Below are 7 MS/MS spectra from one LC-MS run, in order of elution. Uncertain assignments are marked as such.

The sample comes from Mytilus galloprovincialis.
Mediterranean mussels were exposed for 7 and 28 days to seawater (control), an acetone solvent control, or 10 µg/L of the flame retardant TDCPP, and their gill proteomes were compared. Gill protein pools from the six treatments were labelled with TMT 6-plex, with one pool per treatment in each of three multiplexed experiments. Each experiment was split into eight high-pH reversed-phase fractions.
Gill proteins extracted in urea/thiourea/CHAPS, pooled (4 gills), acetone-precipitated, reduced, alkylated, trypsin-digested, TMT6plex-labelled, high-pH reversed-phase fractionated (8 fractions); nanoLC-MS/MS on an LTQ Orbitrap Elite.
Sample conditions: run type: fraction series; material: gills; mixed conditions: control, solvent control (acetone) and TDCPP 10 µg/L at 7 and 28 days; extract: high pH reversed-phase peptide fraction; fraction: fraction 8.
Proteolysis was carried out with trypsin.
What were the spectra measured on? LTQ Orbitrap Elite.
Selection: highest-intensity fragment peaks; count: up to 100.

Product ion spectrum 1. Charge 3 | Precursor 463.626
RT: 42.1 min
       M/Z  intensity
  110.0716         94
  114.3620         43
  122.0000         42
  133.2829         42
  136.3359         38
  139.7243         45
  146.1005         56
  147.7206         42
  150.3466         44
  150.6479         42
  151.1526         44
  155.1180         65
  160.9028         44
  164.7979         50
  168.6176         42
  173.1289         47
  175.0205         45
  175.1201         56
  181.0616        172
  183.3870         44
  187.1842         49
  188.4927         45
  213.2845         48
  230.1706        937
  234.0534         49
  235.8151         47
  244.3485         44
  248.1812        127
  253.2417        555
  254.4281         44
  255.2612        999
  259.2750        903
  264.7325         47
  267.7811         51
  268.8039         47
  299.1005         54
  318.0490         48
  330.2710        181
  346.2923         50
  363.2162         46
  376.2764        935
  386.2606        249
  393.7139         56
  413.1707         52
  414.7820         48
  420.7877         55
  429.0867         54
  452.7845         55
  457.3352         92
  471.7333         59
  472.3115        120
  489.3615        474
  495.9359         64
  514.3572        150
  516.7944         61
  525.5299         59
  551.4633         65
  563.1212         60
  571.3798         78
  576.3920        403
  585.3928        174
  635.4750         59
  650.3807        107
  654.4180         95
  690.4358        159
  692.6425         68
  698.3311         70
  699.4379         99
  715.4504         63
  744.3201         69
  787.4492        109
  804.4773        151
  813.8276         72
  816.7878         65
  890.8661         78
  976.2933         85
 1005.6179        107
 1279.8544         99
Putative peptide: AGVK[TMT6plex]NNSLK[TMT6plex], almost certain, 99%
Ions assigned: 230.1706 (whole tag), 376.2764 (y1), 489.3615 (y2), 514.3572 (internal GVK[TMT6plex]), 571.3798 (internal VK[TMT6plex]N), 576.3920 (y3), 585.3928 (b4), 690.4358 (y4), 699.4379 (b5), 787.4492 (y5-NH3), 804.4773 (y5)

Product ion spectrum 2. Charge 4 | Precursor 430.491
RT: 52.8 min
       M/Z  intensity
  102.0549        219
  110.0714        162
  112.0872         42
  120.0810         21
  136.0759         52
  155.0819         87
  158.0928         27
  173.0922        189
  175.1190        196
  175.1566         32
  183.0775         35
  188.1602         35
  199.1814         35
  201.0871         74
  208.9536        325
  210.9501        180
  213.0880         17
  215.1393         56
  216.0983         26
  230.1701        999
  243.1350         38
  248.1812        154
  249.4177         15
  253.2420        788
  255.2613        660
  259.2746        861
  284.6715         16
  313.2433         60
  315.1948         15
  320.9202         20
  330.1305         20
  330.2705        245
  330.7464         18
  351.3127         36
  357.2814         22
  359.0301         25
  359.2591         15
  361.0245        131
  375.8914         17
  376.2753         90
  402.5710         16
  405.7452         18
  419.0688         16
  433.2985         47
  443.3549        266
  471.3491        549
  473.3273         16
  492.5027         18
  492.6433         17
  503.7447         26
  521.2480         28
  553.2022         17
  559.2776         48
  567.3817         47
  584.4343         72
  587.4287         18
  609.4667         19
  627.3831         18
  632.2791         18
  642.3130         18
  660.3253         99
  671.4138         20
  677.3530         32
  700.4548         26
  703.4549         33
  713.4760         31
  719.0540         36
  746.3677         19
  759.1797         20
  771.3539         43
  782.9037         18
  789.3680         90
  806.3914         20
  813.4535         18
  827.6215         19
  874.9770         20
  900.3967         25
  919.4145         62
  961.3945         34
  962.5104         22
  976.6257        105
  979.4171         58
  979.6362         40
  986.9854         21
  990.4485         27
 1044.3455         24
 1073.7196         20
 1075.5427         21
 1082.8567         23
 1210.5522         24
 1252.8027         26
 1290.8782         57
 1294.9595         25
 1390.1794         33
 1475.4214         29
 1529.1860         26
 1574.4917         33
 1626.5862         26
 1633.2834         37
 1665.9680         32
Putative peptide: K[TMT6plex]LLEAEETNMRR, highly likely, 85%
Ions assigned: 102.0549 (Imm-E), 112.0872 (Imm-R-NH3), 158.0928 (y1-NH3), 175.1190 (y1), 230.1701 (whole tag), 330.2705 (a1), 443.3549 (a2), 471.3491 (b2), 503.7447 (y8++), 559.2776 (y4-NH3), 584.4343 (b3), 660.3253 (y5-NH3), 677.3530 (y5), 713.4760 (b4), 789.3680 (y6-NH3), 806.3914 (y6)

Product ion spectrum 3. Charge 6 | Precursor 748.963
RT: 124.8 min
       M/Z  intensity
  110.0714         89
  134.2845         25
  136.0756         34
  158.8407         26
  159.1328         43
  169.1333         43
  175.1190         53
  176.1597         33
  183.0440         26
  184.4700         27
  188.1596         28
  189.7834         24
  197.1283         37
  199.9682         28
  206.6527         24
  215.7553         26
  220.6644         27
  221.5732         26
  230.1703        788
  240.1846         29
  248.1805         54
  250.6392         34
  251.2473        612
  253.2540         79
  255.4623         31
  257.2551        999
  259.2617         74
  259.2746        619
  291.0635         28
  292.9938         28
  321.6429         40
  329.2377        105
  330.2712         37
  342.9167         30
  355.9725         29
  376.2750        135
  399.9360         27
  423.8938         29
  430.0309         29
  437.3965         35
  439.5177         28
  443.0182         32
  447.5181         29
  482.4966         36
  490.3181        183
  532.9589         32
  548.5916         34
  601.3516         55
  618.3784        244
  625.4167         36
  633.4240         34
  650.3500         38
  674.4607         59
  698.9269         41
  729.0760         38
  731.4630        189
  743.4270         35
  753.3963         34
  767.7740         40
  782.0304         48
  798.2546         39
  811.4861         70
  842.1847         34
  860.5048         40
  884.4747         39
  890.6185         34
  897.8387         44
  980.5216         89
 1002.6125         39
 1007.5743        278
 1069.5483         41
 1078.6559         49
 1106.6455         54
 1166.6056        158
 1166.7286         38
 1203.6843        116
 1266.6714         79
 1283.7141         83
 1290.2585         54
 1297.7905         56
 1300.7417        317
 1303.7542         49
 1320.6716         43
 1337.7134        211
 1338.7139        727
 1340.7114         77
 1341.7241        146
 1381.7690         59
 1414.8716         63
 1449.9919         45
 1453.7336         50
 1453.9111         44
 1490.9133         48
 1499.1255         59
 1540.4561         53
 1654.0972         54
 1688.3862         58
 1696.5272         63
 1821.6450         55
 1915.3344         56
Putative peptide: [TMT6plex]-SK[TMT6plex]PTGPVTAVK[TMT6plex]PVAK[TMT6plex]PVAADK[TMT6plex]PPVFELQNK[TMT6plex], highly likely, 90%
Ions assigned: 230.1703 (whole tag), 376.2750 (y1), 490.3181 (y2), 601.3516 (y3-NH3), 618.3784 (y3), 674.4607 (b2), 698.9269 (b10++), 731.4630 (y4), 860.5048 (y5), 1007.5743 (y6), 1106.6455 (y7), 1203.6843 (y8), 1283.7141 (y9-NH3), 1297.7905 (b9), 1300.7417 (y9)

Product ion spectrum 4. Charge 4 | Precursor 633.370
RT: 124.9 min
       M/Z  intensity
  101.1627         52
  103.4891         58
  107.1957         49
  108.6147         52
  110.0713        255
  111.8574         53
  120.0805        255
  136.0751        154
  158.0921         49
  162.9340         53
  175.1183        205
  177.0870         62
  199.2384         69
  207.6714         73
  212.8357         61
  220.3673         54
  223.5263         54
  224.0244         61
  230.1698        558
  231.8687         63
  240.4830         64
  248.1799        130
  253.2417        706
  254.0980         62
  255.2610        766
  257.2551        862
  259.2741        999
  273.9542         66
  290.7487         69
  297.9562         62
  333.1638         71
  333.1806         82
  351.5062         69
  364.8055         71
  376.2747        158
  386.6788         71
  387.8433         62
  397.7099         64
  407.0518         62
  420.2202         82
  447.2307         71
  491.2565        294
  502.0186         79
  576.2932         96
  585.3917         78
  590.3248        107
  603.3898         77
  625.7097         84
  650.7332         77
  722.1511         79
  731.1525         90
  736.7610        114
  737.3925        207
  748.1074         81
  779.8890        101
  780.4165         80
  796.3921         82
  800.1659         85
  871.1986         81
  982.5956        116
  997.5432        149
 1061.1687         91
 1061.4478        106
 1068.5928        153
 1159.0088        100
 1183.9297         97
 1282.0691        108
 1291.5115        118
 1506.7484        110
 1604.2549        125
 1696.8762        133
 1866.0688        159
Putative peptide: [TMT6plex]-MK[TMT6plex]EK[TMT6plex]QEAIFFVAGTSR picked at isotope +1, highly likely, 90%
Ions assigned: 120.0805 (Imm-F), 158.0921 (y1-NH3), 175.1183 (y1), 230.1698 (whole tag), 420.2202 (y4), 491.2565 (y5), 590.3248 (y6), 737.3925 (y7), 997.5432 (y9), 1068.5928 (y10)

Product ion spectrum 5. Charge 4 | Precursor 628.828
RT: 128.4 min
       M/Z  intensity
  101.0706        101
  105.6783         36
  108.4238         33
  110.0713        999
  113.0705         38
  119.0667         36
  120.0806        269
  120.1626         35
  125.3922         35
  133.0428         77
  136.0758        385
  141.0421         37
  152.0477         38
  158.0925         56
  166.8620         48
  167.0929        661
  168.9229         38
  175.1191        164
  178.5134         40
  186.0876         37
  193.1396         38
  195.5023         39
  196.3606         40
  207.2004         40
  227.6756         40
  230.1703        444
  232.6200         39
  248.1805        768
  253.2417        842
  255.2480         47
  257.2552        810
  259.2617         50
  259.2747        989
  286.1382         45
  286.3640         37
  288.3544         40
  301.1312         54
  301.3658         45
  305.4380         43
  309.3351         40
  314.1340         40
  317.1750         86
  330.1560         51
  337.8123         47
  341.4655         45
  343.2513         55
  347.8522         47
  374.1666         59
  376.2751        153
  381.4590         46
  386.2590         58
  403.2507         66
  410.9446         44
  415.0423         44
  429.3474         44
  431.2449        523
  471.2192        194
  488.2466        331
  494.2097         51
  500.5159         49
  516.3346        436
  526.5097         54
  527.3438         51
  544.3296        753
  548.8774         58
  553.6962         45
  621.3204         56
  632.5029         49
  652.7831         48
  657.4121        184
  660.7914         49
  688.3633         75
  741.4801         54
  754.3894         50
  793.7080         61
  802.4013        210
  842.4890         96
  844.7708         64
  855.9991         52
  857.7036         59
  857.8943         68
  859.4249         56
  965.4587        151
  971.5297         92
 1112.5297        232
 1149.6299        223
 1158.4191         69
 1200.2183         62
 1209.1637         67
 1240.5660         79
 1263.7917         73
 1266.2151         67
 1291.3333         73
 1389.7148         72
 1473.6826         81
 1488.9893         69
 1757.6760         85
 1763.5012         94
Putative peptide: [TMT6plex]-SSDK[TMT6plex]LC[Carbamidomethyl]HIFYNSIPTDR picked at isotope +1, highly likely, 85%
Ions assigned: 110.0713 (Imm-H), 120.0806 (Imm-F), 133.0428 (Imm-C(cam)), 136.0758 (Imm-Y), 158.0925 (y1-NH3), 175.1191 (y1), 230.1703 (whole tag), 314.1340 (internal PTD), 374.1666 (y3-NH3), 471.2192 (y4-NH3), 488.2466 (y4), 688.3633 (y6), 802.4013 (y7), 965.4587 (y8), 1112.5297 (y9), 1149.6299 (b6)

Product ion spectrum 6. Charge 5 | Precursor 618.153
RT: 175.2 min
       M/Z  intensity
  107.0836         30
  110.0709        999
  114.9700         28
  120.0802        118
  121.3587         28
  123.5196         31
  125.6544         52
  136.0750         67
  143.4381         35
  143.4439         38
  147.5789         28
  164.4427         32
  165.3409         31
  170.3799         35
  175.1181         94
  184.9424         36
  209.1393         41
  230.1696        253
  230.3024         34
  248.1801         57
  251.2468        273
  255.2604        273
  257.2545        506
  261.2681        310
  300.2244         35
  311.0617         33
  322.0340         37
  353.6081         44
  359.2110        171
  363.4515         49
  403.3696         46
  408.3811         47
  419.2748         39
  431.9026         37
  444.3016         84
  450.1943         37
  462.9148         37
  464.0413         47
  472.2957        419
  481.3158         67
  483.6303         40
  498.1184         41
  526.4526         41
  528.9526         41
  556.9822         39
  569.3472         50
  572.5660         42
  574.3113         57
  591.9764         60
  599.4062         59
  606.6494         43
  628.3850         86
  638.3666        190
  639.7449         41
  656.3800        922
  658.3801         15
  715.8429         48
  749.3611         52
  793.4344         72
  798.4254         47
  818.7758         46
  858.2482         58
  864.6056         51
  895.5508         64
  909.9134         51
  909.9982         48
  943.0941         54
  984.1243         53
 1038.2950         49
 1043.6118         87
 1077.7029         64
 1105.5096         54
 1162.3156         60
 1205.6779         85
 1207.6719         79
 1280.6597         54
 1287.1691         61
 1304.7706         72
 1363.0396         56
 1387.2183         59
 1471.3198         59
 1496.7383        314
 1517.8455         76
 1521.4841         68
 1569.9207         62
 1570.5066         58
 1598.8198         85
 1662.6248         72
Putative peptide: [TMT6plex]-EIPSHVLQK[TMT6plex]VC[Carbamidomethyl]MYFTYK[TMT6plex]VR picked at isotope +1, almost certain, 99%
Ions assigned: 110.0709 (Imm-H), 120.0802 (Imm-F), 136.0750 (Imm-Y), 175.1181 (y1), 230.1696 (whole tag), 359.2110 (b1), 444.3016 (a2), 472.2957 (b2), 569.3472 (b3), 599.4062 (internal LQK[TMT6plex]), 628.3850 (a4), 638.3666 (b4-H2O), 656.3800 (b4), 793.4344 (b5), 798.4254 (y10++), 895.5508 (y5), 1205.6779 (y7), 1496.7383 (y9)

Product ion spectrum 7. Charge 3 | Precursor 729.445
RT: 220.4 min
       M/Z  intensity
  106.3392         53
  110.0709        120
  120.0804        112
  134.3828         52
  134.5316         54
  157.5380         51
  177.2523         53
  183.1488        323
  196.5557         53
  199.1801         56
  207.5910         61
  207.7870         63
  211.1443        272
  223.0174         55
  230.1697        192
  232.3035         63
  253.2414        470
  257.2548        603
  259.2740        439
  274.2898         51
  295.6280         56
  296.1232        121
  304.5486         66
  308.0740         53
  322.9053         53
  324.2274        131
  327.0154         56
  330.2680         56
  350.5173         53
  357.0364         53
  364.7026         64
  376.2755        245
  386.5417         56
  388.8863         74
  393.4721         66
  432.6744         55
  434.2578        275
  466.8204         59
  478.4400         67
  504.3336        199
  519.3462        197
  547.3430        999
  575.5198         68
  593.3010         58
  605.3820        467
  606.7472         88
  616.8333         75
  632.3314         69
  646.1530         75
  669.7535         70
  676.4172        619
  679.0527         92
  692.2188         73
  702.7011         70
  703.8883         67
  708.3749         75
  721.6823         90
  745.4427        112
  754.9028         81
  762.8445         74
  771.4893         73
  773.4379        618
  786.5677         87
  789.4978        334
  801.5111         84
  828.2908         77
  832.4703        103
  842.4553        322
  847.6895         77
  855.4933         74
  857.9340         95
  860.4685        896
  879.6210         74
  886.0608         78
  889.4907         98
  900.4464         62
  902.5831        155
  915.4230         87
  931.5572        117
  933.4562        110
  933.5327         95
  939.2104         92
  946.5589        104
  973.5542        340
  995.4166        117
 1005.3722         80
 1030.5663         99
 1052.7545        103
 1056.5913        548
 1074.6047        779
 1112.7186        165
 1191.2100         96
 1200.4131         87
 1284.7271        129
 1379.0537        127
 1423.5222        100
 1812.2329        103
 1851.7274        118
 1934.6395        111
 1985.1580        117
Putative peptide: [TMT6plex]-GFLPESLTPLLLATQK[TMT6plex], more likely than not, 75%
Ions assigned: 120.0804 (Imm-F), 183.1488 (internal LP-CO), 211.1443 (internal LP), 230.1697 (whole tag), 324.2274 (internal PLL), 376.2755 (y1), 434.2578 (b2), 504.3336 (y2), 519.3462 (a3), 547.3430 (b3), 605.3820 (y3), 676.4172 (y4), 745.4427 (a5), 771.4893 (y5-H2O), 773.4379 (b5), 789.4978 (y5), 832.4703 (a6), 842.4553 (b6-H2O), 860.4685 (b6), 902.5831 (y6), 973.5542 (b7), 1056.5913 (b8-H2O), 1074.6047 (b8), 1112.7186 (y8), 1284.7271 (b10)